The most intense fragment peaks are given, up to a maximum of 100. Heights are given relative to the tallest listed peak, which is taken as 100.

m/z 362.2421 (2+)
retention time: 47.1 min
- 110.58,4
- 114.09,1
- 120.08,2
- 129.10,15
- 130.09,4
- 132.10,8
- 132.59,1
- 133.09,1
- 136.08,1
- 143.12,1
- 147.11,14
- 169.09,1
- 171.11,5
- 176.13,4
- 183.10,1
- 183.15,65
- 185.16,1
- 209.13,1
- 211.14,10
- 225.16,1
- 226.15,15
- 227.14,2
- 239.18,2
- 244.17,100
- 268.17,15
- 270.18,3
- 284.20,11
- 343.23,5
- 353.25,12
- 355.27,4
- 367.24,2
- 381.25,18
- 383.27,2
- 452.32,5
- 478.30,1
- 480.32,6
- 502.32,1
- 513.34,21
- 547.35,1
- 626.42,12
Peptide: PIGLVPK
P(correct): 0.99
Modifications: none; Calculated monoisotopic mass: 722.4691 Da; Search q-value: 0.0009; Protein's organism: Homo sapiens; Neutral mass: 722.470 Da; Peptide ends: one end was not made by the enzyme; Order taken from the database: none
Peak identities: y1 (147.11), y2 (244.17), y3 (343.23), y5 (513.34), y6 (626.42), b2 (211.14), b3 (268.17), b4 (381.25), b5 (480.32), y1-H2O (129.10), y1-NH3 (130.09), y2-H2O (226.15), y2-NH3 (227.14), a2 (183.15), a4 (353.25), a5 (452.32), int(IG-CO) (143.12), int(IG) (171.11), int(GLV) (270.18), int(IGL) (284.20), int(GLVP) (367.24)

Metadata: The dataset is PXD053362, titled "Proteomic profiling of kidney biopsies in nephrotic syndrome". Origin (species): Homo sapiens. Experimental condition: material: laser-microdissected kidney biopsy tissue (FFPE); clinical group: idiopathic nephrotic syndrome. Protein cleavage by trypsin. Data were collected with HCD fragmentation on Orbitrap Exploris 480.